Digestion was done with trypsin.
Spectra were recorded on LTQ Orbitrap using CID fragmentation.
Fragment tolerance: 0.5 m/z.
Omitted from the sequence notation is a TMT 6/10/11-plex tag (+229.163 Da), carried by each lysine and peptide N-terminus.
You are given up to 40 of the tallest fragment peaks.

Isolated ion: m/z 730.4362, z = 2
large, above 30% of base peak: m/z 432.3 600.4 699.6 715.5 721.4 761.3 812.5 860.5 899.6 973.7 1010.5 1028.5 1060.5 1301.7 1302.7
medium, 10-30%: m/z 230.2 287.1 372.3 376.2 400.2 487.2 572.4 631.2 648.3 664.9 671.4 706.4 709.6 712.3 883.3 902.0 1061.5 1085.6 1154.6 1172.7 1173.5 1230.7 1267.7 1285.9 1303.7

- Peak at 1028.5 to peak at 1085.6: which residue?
  Measured gap 57.1 versus residue mass 57.0: a match to glycine (G).

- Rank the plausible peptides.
    GLSLVLSEGSLR	confident, 99%

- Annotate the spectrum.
  287.1 b1, 372.3 a2, 400.2 b2, 432.3 y4, 487.2 b3, 572.4 a4, 600.4 b4, 631.2 y6-17, 648.3 y6, 671.4 a5, 699.6 b5, 721.4 precursor-18^2+, 761.3 y7, 812.5 b6, 860.5 y8, 899.6 b7, 973.7 y9, 1010.5 b8-18, 1028.5 b8, 1060.5 y10, 1061.5 y10 isotope, 1085.6 b9, 1154.6 b10-18, 1172.7 b10, 1267.7 b11-18, 1285.9 b11

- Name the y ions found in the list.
  y4, y6, y7, y8, y9 and y10.

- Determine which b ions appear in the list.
  b1, b2, b3, b4, b5, b6, b7, b8, b9, b10 and b11.

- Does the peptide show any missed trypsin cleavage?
  No.